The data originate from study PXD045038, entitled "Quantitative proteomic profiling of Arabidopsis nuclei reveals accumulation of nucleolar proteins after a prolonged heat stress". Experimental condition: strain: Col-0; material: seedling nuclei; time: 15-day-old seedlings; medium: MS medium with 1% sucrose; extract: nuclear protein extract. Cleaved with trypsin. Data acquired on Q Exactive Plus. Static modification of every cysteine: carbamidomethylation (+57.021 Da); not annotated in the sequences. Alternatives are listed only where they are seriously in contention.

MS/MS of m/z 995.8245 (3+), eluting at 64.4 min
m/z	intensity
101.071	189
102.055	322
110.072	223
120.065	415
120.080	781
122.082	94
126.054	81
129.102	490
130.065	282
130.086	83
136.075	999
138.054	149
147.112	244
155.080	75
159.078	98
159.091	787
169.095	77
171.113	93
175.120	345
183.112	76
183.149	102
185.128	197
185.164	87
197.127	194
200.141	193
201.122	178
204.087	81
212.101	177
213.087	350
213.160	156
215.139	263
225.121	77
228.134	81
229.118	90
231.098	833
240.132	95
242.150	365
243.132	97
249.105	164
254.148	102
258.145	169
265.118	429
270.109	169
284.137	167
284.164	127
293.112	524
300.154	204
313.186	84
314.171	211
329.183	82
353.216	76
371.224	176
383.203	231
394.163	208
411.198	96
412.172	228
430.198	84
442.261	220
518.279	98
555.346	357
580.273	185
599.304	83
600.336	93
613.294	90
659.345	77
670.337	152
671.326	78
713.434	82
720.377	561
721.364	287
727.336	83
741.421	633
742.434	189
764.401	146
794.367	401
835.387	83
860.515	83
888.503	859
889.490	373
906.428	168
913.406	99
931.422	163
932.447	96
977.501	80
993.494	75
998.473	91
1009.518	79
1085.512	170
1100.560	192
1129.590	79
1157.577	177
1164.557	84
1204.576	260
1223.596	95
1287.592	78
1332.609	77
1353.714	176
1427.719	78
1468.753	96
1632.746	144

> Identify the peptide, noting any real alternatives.
KEIALWFPDGPVNWQSSVHPWVYET
Est. probability: 0.99

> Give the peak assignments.
120.065 (y1), 249.105 (y2), 412.172 (y3), 794.367 (y6), 931.422 (y7), 1204.576 (y10), 1332.609 (y11), 1632.746 (y13), 258.145 (b2), 371.224 (b3), 442.261 (b4), 555.346 (b5), 741.421 (b6), 888.503 (b7), 1100.560 (b9), 1157.577 (b10), 1353.714 (b12), 102.055 (y1-18), 231.098 (y2-18), 394.163 (y3-18), 913.406 (y7-18), 906.428 (y15-17^2+), 240.132 (b2-18), 353.216 (b3-18), 713.434 (a6), 1129.590 (a10), 155.080 (int. GP), 185.128 (int. IA), 197.127 (int. PV), 213.087 (int. PD), 215.139 (int. EI-28), 225.121 (int. EI-18), 243.132 (int. EI), 254.148 (int. GPV), 265.118 (int. YE-28), 270.109 (int. PDG), 284.137 (int. PW), 293.112 (int. YE), 314.171 (int. EIA), 383.203 (int. PWV), 411.198 (int. SSVH), 580.273 (int. PDGPVN), 101.071 (Q immonium), 110.072 (H immonium), 120.080 (F immonium), 136.075 (Y immonium), 159.091 (W immonium)

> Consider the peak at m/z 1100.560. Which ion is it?
m/z 1100.560 is assigned as b9, that is, the first 9 residues (KEIALWFPD), charge 1+.

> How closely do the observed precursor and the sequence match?
theoretical_mz=995.8239; error=+0.6 ppm.